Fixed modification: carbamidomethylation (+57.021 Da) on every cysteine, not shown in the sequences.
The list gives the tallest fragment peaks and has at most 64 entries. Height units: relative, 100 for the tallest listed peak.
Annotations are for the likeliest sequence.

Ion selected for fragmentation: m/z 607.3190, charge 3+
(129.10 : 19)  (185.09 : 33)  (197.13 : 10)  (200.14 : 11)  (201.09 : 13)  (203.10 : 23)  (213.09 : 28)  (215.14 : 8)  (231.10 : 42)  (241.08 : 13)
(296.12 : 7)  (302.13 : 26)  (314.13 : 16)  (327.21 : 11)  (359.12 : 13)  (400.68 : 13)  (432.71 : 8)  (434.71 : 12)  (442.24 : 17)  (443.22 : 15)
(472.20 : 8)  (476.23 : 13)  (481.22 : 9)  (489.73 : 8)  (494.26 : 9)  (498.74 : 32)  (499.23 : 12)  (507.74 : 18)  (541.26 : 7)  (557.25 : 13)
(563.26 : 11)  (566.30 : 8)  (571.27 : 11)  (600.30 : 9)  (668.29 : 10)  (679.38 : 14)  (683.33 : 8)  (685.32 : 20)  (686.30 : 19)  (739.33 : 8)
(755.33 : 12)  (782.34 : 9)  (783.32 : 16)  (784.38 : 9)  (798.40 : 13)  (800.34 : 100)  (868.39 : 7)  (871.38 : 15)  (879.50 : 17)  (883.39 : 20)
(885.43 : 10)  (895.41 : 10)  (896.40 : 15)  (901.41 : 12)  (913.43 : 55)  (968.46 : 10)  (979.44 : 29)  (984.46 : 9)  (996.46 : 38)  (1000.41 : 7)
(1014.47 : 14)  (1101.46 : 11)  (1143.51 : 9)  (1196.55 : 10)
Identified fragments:
y4	566.30
y5 +L	679.38
y7 +SL	879.50
b5	571.27
Candidates:
  LVEDNPSSVSLLDIYR: fairly confident, 90%
Molecular formula: C80H130N20O28
Theoretical neutral mass: 1818.9363 Da
Matched intensity: 5%
Cleavages seen: 4 of 15
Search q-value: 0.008
From protein: Transcription-associated protein 1 isoform X1 (LOC113501572, A0A7E5WD32)
Order taken from the database: L1-N5, P6-V9, S10-L11, D13-R16

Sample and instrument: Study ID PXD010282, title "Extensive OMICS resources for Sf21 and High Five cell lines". The study's record names Spodoptera frugiperda and Trichoplusia ni. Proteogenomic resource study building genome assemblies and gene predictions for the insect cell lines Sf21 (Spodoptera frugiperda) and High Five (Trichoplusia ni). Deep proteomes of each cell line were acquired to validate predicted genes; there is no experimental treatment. Sample conditions: strain: High Five; material: cells; extract: tryptic peptides, high pH reversed-phase prefractionated; method: MaxQuant Andromeda peak list, HCD FTMS. The digest was prepared with trypsin. Fragments with a clear isotope pattern were recalculated as singly charged ions.